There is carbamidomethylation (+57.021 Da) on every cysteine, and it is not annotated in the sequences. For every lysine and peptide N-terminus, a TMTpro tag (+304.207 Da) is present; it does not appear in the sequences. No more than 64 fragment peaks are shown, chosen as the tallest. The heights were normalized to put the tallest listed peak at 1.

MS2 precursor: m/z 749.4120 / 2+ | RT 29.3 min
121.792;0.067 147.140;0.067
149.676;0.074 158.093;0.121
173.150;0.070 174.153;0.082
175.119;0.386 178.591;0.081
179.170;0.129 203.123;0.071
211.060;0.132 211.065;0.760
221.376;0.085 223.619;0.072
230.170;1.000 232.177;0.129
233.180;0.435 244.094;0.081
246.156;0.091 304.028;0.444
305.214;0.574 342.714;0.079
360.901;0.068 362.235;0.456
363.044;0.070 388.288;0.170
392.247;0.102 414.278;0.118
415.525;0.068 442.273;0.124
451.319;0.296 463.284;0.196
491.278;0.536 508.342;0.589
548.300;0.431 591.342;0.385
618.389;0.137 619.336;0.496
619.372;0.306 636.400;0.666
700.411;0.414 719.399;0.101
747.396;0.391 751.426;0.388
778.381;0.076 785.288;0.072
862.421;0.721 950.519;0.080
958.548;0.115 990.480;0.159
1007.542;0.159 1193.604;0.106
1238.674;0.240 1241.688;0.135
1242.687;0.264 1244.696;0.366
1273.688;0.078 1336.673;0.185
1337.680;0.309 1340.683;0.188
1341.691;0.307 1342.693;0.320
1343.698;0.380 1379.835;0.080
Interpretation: GEGAQN[+0.9840]QGK
Certainty: 99%
Modified residues: deamidation on N6; Molecular formula: C50[13C]14H106N14[15N]4O22; Theoretical neutral mass: 1496.8080 Da; Precursor mass error: +1.0 ppm; Bonds covered: 8 of 8; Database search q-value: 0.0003; Protein's organism: Rattus norvegicus; Precursor neutral mass: 1496.809 Da
Marked peaks:
intact tag: 305.21
b1: 362.24
y1: 451.32
a2: 463.28
b2: 491.28
y2: 508.34
b3: 548.30
a4: 591.34
y3-H2O: 618.39
b4: 619.34
y3-NH3: 619.37
y3: 636.40
a5: 719.40
b5: 747.40
y4: 751.43
b6: 862.42
y6: 950.52
b7: 990.48
y7: 1007.54

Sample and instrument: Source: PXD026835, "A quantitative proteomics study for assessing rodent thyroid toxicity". The sample analysed here came from Rattus norvegicus. Sample details: strain: Wistar (RjHan:WI), male; material: liver; fraction: 2. Cleavage enzyme: trypsin. Which instrument and fragmentation? Q Exactive HF and HCD.